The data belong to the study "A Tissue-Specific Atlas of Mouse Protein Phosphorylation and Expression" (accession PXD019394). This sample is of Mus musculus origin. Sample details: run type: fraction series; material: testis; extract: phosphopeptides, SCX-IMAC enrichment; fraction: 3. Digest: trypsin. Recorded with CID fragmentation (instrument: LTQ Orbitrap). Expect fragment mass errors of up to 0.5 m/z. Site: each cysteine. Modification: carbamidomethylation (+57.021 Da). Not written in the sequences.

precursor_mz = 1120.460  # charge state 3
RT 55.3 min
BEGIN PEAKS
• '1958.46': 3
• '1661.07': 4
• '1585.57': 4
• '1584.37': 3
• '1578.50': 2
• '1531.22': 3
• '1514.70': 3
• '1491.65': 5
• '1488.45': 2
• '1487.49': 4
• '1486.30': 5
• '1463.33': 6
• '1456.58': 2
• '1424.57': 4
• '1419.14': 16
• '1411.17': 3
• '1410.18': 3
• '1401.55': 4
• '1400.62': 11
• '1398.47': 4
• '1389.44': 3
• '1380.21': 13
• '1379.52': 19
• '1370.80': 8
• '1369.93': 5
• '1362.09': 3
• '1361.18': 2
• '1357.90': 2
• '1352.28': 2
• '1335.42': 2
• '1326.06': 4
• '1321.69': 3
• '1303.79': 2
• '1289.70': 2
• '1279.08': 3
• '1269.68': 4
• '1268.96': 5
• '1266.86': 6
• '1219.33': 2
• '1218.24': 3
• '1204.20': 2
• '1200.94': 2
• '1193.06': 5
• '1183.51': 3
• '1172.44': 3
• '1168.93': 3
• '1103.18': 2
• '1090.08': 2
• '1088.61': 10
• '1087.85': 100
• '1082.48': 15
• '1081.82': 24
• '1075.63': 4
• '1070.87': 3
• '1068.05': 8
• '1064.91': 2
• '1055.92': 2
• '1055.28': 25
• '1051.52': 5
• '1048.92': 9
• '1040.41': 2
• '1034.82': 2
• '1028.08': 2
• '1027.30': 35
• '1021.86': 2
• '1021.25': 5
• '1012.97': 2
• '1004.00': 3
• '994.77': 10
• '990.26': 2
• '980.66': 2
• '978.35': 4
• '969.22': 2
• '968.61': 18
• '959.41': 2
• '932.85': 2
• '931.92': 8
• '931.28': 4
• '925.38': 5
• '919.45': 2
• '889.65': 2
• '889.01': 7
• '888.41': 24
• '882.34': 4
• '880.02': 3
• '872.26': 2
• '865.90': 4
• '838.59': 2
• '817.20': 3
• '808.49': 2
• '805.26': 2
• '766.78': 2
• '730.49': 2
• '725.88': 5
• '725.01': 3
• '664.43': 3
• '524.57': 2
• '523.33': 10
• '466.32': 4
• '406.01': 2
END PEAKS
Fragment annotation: 466.32 y4 | 523.33 y5 | 865.90 b15-H3PO4 2+ | 888.41 y16 2+ | 925.38 y9 | 931.28 b16-H3PO4 2+ | 968.61 y17 2+ | 980.66 b16 2+ | 1004.00 y18 2+ | 1027.30 y27 3+ | 1068.05 y19 2+ | 1087.85 precursor-H3PO4 3+ | 1168.93 b20-H3PO4 2+ | 1183.51 y11 | 1193.06 y21 2+ | 1218.24 b20 2+ | 1266.86 y22 2+ | 1268.96 b22-H3PO4 2+ | 1369.93 b24-H3PO4 2+ | 1379.52 y24 2+ | 1398.47 b25-H3PO4 2+ | 1400.62 y13 | 1401.55 y13 13C | 1419.14 b24 2+ | 1424.57 b12 | 1463.33 y25 2+
Leading candidate: S[Phospho]LPGS[Phospho]PEFLHQACPFMGCEESLSDGPPPR
Chance of being right: 0.99
Lower-ranked matches: none in contention
Explained intensity: 51%; Cleavages seen: 14 of 28; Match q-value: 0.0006; From protein: Dual specificity testis-specific protein kinase 2 (Tesk2, Q8VCT9); Position in protein: 456-484; Organism: Mus musculus; Neutral mass: 3358.358 Da